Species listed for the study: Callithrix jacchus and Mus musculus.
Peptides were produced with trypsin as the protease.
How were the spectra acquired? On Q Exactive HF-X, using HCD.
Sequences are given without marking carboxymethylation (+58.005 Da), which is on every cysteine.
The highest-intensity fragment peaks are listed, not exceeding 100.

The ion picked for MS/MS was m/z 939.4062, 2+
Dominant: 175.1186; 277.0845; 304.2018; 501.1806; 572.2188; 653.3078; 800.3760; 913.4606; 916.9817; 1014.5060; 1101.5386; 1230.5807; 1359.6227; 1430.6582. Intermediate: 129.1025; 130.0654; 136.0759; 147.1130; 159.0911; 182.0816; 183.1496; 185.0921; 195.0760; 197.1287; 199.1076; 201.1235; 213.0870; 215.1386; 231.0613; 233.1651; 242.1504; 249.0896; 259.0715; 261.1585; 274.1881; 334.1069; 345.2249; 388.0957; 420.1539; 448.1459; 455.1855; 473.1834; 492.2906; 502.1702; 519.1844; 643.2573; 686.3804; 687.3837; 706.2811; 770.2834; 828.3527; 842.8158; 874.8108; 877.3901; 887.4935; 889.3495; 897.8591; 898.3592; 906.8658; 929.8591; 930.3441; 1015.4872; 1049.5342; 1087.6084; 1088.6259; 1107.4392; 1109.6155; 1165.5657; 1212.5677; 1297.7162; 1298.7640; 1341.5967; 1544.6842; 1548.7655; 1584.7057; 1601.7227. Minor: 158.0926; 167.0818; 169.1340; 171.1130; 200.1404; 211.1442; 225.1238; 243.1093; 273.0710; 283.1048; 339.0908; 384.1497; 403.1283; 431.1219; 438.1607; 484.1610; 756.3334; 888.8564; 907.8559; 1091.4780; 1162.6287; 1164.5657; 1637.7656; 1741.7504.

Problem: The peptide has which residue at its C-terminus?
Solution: Arginine, R.

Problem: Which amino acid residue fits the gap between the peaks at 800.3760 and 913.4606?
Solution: That is a gap of 113.0846, so it matches leucine or isoleucine (L/I) (residue mass 113.0841).

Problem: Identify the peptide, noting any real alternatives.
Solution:
- M(ox)EGNAEESTLFCFAVR - secure, 99%

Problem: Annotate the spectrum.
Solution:
| m/z | ion |
|---|---|
| 158.0926 | y1-NH3 |
| 171.1130 | internal AV |
| 175.1186 | y1 |
| 197.1287 | internal TL-H2O |
| 213.0870 | b2-CH4SO |
| 215.1386 | internal TL |
| 233.1651 | internal LF-CO |
| 243.1093 | internal GNA |
| 249.0896 | a2 |
| 259.0715 | b2-H2O |
| 261.1585 | internal LF |
| 274.1881 | y2 |
| 277.0845 | b2 |
| 334.1069 | b3 |
| 345.2249 | y3 |
| 384.1497 | b4-CH4SO |
| 420.1539 | a4 |
| 431.1219 | b4-NH3 |
| 448.1459 | b4 |
| 455.1855 | b5-CH4SO |
| 492.2906 | y4 |
| 501.1806 | b5-H2O |
| 519.1844 | b5 |
| 653.3078 | y5 |
| 800.3760 | y6 |
| 913.4606 | y7 |
| 1014.5060 | y8 |
| 1101.5386 | y9 |
| 1212.5677 | y10-H2O |
| 1230.5807 | y10 |
| 1341.5967 | y11-H2O |
| 1359.6227 | y11 |
| 1430.6582 | y12 |
| 1544.6842 | y13 |
| 1584.7057 | y14-NH3 |
| 1601.7227 | y14 |

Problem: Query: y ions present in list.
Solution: y1, y2, y3, y4, y5, y6, y7, y8, y9, y10, y11, y12, y13 and y14.

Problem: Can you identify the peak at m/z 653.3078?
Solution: m/z 653.3078 is y5: the last 5 residues (CFAVR), charge 1+.

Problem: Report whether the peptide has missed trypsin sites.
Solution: Zero missed sites.